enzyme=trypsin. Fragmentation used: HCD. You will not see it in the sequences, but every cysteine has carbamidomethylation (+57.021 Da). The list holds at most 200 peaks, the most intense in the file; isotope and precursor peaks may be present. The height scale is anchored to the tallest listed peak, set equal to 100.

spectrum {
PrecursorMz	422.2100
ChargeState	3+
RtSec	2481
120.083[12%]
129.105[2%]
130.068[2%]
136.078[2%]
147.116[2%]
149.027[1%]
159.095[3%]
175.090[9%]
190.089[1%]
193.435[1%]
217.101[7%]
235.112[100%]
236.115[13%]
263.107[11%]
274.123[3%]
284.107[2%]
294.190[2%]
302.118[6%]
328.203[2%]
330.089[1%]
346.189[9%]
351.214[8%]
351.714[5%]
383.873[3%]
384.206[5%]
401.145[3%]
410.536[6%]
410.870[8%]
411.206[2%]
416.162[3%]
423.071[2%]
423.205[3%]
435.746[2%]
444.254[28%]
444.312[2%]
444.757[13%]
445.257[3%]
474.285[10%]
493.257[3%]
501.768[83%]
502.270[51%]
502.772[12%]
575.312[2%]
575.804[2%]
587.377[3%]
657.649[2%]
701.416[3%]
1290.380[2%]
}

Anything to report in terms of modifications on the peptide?
No reportable modification.

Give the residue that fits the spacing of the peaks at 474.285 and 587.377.
The separation is 113.092, consistent with leucine or isoleucine (L/I) at residue mass 113.084.

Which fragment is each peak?
235.112: a2, 501.768: y8^2, 502.270: y8^2 isotope, 444.254: y7^2, 444.757: y7^2 isotope, 236.115: a2 isotope, 502.772: y8^2 2nd isotope, 120.083: imm. F, 263.107: b2, 474.285: y4, 346.189: y3, 351.214: y6^2, 302.118: int. DW, 351.714: y6^2 isotope, 587.377: y5, 383.873: y9^3, 159.095: imm. W, 493.257: y8-17^2, 274.123: int. DW-28, 416.162: int. DWN, 445.257: y7^2 2nd isotope, 701.416: y6, 294.190: y5^2

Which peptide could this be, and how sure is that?
- DFDWNLKNGR (almost certain)